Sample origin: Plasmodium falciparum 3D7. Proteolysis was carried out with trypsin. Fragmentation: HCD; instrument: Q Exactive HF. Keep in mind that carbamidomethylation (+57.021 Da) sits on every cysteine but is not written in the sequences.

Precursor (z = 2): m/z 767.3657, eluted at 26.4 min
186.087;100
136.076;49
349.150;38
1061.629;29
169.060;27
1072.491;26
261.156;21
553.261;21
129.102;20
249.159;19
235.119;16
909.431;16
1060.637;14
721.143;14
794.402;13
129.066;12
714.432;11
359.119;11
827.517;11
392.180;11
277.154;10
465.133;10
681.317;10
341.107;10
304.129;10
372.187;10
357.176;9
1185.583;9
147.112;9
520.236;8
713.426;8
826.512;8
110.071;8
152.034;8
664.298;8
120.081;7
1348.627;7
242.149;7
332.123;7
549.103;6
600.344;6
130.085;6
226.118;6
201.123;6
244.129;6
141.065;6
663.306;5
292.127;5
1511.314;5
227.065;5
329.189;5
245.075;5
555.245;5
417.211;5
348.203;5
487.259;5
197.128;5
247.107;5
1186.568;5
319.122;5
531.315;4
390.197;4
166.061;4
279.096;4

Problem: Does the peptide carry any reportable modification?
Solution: No, none.

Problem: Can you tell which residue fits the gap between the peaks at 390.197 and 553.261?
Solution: A difference of 163.064 is observed; it matches tyrosine (Y), residue mass 163.063.

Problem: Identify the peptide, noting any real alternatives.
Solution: GQYLYDIQYENK - 0.99

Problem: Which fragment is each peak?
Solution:
147.112 y1
261.156 y2
390.197 y3
553.261 y4
681.317 y5
794.402 y6
909.431 y7
1072.491 y8
1185.583 y9
1348.627 y10
186.087 b2
349.150 b3
129.102 y1-H2O
130.085 y1-NH3
244.129 y2-NH3
372.187 y3-H2O
663.306 y5-H2O
664.298 y5-NH3
169.060 b2-NH3
332.123 b3-NH3
242.149 internal IQ
249.159 internal YL-CO
277.154 internal YL
279.096 internal YD
292.127 internal QY
357.176 internal DIQ
392.180 internal LYD
520.236 internal YDIQ
555.245 internal YLYD
136.076 Imm-Y

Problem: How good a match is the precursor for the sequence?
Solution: The deviation from the calculated m/z of 767.3646 is +1.4 ppm.

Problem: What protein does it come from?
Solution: Conserved oligomeric Golgi complex subunit 3, putative (PF3D7_1335700, Q8IDX3), residues 749 to 760.

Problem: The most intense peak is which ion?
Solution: For m/z 186.087, the assignment is b2: the first 2 residues (GQ), charge 1+.

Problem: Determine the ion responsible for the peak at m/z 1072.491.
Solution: m/z 1072.491: y8, the last 8 residues (YDIQYENK), charge 1+.